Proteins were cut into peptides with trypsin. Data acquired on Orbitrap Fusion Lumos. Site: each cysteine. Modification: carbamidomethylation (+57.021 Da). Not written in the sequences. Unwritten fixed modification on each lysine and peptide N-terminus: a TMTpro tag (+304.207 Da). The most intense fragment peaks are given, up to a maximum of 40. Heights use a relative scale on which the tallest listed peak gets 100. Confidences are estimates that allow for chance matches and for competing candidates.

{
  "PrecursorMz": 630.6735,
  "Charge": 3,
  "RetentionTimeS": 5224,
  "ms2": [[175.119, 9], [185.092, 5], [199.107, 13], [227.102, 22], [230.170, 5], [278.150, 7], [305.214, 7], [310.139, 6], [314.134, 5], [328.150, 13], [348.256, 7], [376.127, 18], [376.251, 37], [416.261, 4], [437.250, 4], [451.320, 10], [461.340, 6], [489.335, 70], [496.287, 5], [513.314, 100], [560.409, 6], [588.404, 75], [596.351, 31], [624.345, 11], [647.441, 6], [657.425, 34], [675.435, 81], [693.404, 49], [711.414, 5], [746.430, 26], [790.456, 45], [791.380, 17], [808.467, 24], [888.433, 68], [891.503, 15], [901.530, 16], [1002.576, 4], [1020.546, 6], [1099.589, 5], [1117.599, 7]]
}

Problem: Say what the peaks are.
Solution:
* 513.314 = y5
* 675.435 = b4
* 588.404 = b3
* 489.335 = b2
* 888.433 = y8
* 693.404 = y7-H3PO4
* 790.456 = y8-H3PO4
* 376.251 = b1
* 657.425 = b4-H2O
* 596.351 = y6-H3PO4
* 227.102 = PE internal
* 376.127 = PPT[+79.9663] internal
* 791.380 = y7
* 901.530 = b6
* 891.503 = y9-H3PO4
* 199.107 = TP internal
* 328.150 = PET internal
* 175.119 = y1
* 1117.599 = y11-H3PO4
* 305.214 = cleaved tag
* 348.256 = a1
* 310.139 = PET-H2O internal
* 461.340 = a2
* 647.441 = a4
* 1020.546 = y10-H3PO4
* 560.409 = a3
* 185.092 = SP internal
* 314.134 = SPE internal
* 496.287 = y5-NH3
* 1002.576 = b7
* 416.261 = y4

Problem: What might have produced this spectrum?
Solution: ALVSPETPPT[+79.9663]PGALR, probability 99%

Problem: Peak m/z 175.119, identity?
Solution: The identity of the m/z 175.119 peak is y1: the last residue (R), charge 1+.

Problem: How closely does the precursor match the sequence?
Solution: Expected m/z 630.6734; deviation +0.1 ppm.

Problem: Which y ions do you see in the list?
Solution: y1, y4, y5, y7 and y8.